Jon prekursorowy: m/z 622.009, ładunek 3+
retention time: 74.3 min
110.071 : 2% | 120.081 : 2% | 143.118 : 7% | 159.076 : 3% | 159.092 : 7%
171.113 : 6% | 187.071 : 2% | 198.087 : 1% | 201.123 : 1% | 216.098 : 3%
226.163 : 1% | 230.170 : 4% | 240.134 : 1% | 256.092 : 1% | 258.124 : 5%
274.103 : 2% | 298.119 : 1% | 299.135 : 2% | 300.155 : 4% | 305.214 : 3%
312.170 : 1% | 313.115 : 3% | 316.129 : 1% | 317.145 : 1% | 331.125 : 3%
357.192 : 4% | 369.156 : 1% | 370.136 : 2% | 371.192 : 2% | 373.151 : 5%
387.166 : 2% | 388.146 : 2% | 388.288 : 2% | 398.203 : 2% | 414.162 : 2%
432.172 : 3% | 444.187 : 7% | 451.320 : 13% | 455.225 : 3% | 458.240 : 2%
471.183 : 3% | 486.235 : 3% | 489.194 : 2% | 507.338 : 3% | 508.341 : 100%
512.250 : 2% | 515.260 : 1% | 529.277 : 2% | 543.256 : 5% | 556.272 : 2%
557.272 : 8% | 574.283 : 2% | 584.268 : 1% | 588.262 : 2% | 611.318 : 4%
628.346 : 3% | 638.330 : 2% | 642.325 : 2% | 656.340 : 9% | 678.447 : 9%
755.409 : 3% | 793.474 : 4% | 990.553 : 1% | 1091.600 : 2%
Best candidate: LGEWAVVTGGTDGIGK[TMTpro] - 99%
Molecular formula: C77[13C]7H135N19[15N]2O26; Intensity explained: 80%; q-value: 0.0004
Marked peaks:
ion	m/z
y1	451.32
y1^2+	226.16
y2	508.34
y4	678.45
y5	793.47
b2	171.11
b3	300.16
b4	486.24
b5	557.27
b6	656.34
b7	755.41
y8-18	990.55
y9-18	1091.60
b6-18	638.33
a2	143.12
a4	458.24
a5	529.28
a6	628.35
int(TG)	159.08
int(GE)	187.07
int(TGG-18)	198.09
int(VT)	201.12
int(TGG)	216.10
int(GTD-18)	256.09
int(WA)	258.12
int(GTD)	274.10
int(EW-18)	298.12
int(EW)	316.13
int(TGGT)	317.15
int(GGTD)	331.13
int(WAV)	357.19
int(EWA-18)	369.16
int(GEW)	373.15
int(EWA)	387.17
int(GEWA)	444.19
Imm-W	159.09
cleaved tag	305.21

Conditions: Species sampled: Rattus norvegicus. Sample details: material: hippocampus; time: young adult (8 weeks old at start); tmt mix: ethanol gavage and water gavage rats; fraction: 23. enzyme=trypsin. Measured on Q Exactive HF.